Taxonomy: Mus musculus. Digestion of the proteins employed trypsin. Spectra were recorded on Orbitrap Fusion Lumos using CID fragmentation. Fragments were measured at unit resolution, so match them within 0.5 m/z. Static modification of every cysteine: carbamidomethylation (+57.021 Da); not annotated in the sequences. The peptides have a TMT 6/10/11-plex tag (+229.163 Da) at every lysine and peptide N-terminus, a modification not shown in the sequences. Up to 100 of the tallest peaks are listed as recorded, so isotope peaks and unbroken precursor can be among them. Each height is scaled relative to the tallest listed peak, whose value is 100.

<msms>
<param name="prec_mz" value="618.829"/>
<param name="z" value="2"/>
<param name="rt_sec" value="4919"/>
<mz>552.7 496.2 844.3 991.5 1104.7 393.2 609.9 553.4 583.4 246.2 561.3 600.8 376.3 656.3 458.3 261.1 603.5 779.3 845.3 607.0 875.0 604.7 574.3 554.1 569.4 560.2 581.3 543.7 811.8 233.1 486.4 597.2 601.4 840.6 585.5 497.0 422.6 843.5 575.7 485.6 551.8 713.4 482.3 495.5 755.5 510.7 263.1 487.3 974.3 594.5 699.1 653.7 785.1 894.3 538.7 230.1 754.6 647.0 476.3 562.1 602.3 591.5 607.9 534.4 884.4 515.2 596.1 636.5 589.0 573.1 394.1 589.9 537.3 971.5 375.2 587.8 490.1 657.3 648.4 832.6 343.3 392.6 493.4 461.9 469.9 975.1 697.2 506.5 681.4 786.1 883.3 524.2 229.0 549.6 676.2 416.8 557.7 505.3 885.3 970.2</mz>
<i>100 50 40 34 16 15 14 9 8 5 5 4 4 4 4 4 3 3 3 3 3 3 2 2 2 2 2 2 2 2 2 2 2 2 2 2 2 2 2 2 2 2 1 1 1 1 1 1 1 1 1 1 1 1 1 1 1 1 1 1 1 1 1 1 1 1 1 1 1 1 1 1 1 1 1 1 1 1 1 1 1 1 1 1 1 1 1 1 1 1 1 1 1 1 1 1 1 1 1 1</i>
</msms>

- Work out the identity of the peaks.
  y_2	246.2
y_3	393.2
y_5	581.3
y_7	779.3
b_2	458.3
b_4	656.3
b_6	844.3
b_7	991.5
b_8	1104.7
y_3-NH3	376.3
precursor-H2O²⁺	609.9
y_3 13C	394.1
b_4 13C	657.3
b_6 13C	845.3

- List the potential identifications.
  LDPTGMFLN, probability 0.99